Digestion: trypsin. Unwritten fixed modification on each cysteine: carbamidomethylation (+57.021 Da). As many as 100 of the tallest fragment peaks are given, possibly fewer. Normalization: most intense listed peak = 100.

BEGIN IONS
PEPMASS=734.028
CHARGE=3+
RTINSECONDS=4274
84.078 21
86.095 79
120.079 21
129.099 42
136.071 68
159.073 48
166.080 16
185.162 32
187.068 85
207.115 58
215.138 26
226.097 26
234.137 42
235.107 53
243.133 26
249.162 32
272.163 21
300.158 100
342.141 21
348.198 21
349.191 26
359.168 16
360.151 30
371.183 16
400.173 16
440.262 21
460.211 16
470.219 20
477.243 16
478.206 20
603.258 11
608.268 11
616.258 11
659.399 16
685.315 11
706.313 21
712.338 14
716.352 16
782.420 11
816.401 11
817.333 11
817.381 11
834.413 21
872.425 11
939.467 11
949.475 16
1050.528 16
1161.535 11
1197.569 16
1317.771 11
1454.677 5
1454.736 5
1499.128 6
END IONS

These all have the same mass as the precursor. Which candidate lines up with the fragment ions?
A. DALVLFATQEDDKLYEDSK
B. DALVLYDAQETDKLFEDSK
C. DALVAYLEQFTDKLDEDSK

Best fit: C
Match counts for b and y ions: 6 for A, 4 for B and 10 for C.

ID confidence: very high, 99%
Peak identities: 84.078 -> Imm-K-NH3; 86.095 -> Imm-L/I; 120.079 -> Imm-F; 129.099 -> y1-H2O; 159.073 -> a2; 166.080 -> y3-H2O 2+; 187.068 -> b2; 207.115 -> internal AY-CO; 215.138 -> internal LE-CO; 234.137 -> y2; 235.107 -> internal AY; 243.133 -> internal LE; 272.163 -> a3; 300.158 -> b3; 460.211 -> y4-H2O; 478.206 -> y4; 706.313 -> y6; 816.401 -> y7-H2O; 817.381 -> y7-NH3; 834.413 -> y7; 949.475 -> y8; 1050.528 -> y9; 1197.569 -> y10; 1454.677 -> y12